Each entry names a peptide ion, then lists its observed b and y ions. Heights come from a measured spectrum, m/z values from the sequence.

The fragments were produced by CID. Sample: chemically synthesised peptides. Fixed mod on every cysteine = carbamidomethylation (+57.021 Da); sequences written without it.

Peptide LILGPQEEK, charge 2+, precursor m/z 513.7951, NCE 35
(147.113,0.01) y1
(227.175,0.33) b2
(267.132,0.01) y4^2
(276.155,0.02) y2
(315.658,0.01) y5^2
(340.259,0.10) b3
(397.281,0.04) b4
(400.711,0.47) y7^2
(405.198,0.01) y3
(457.253,0.02) y8^2
(494.334,0.01) b5
(533.257,0.01) y4
(622.392,0.01) b6
(630.309,0.10) y5
(687.331,0.46) y6
(751.435,0.02) b7
(800.415,1.00) y7
(880.477,0.02) b8
(913.499,0.01) y8

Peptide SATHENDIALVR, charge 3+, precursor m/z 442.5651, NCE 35
(159.076,0.01) b2
(175.119,0.01) y1
(194.139,0.01) y3^2
(199.095,0.01) b4^2
(229.658,0.05) y4^2
(260.124,0.01) b3
(263.616,0.01) b5^2
(274.187,0.09) y2
(286.200,0.04) y5^2
(320.638,0.01) b6^2
(343.713,0.01) y6^2
(378.151,0.07) b7^2
(387.271,0.22) y3
(397.183,0.01) b4
(400.735,0.01) y7^2
(434.693,0.31) b8^2
(458.309,1.00) y4
(465.256,0.01) y8^2
(470.212,0.13) b9^2
(526.754,0.05) b10^2
(533.786,0.01) y9^2
(571.393,0.03) y5
(576.288,0.01) b11^2
(619.828,0.01) y11^2
(640.269,0.01) b6
(686.420,0.01) y6
(755.295,0.23) b7
(800.462,0.01) y7
(868.380,0.03) b8
(939.417,0.02) b9
(1052.501,0.01) b10

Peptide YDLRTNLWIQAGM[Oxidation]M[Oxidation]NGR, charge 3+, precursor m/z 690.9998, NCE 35
(232.140,0.03) y2
(247.113,0.02) y4^2
(279.098,0.02) b2
(320.631,0.08) y5^2
(325.169,0.02) b5^2
(346.183,0.06) y3
(349.141,0.08) y6^2
(382.190,0.01) b6^2
(384.660,0.16) y7^2
(392.182,0.02) b3
(438.732,0.05) b7^2
(448.689,0.25) y8^2
(493.219,0.13) y4
(505.231,0.30) y9^2
(531.772,0.31) b8^2
(588.314,0.71) b9^2
(598.271,0.45) y10^2
(640.254,0.25) y5
(649.330,0.15) b5
(652.343,0.57) b10^2
(687.862,0.01) b11^2
(697.276,0.46) y6
(711.834,0.04) y12^2
(716.373,0.20) b12^2
(762.358,0.04) y13^2
(763.373,0.06) b6
(768.313,0.92) y7
(789.890,0.11) b13^2
(840.409,0.05) y14^2
(863.408,0.18) b14^2
(876.457,0.33) b7
(896.371,1.00) y8
(920.429,0.22) b15^2
(948.940,0.12) b16^2
(954.464,0.05) y16^2
(1009.455,0.21) y9
(1062.537,0.50) b8
(1175.621,0.32) b9
(1195.535,0.01) y10
(1303.679,0.08) b10
(1308.619,0.01) y11
(1374.716,0.03) b11
(1422.662,0.01) y12
(1431.738,0.01) b12

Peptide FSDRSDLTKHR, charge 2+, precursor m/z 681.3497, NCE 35
(235.108,0.02) b2
(312.178,0.09) y2
(350.135,0.01) b3
(385.219,0.01) y6^2
(411.193,0.03) b7^2
(428.735,0.03) y7^2
(440.273,0.05) y3
(506.786,0.92) y8^2
(541.320,0.09) y4
(564.299,0.05) y9^2
(593.268,0.04) b5
(594.294,0.07) b10^2
(607.815,0.08) y10^2
(654.405,1.00) y5
(708.295,0.80) b6
(769.432,0.07) y6
(821.379,0.05) b7
(856.464,0.18) y7
(922.427,0.03) b8
(1050.521,0.18) b9
(1127.592,0.01) y9
(1187.580,0.25) b10
(1214.624,0.01) y10

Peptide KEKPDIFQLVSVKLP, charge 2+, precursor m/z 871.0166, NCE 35
(258.145,0.01) b2
(357.250,0.01) y3
(386.240,0.01) b3
(442.284,0.01) y8^2
(456.318,0.01) y4
(483.293,0.01) b4
(543.350,0.01) y5
(550.311,0.01) b9^2
(572.360,0.01) y10^2
(598.320,0.02) b5
(642.419,0.01) y6
(643.361,0.01) b11^2
(678.400,0.01) y12^2
(692.895,0.03) b12^2
(711.404,0.02) b6
(742.448,0.02) y13^2
(755.503,0.03) y7
(756.943,0.11) b13^2
(806.969,0.04) y14^2
(813.485,1.00) b14^2
(858.472,0.01) b7
(883.561,0.01) y8
(986.531,0.01) b8
(1030.630,0.01) y9
(1099.615,0.01) b9
(1143.714,0.01) y10
(1198.683,0.03) b10
(1258.741,0.01) y11
(1285.715,0.01) b11
(1355.793,0.02) y12
(1384.783,0.03) b12
(1483.888,0.01) y13
(1512.878,0.01) b13
(1612.931,0.01) y14
(1625.963,0.01) b14

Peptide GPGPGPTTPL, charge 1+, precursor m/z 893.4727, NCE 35
(309.156,0.07) b4
(330.202,0.02) y3
(366.177,0.05) b5
(431.250,0.12) y4
(463.230,0.08) b6
(528.303,0.28) y5
(564.278,0.11) b7
(585.324,0.39) y6
(665.325,0.86) b8
(682.377,0.81) y7
(739.398,1.00) y8
(762.378,0.10) b9
(836.451,0.08) y9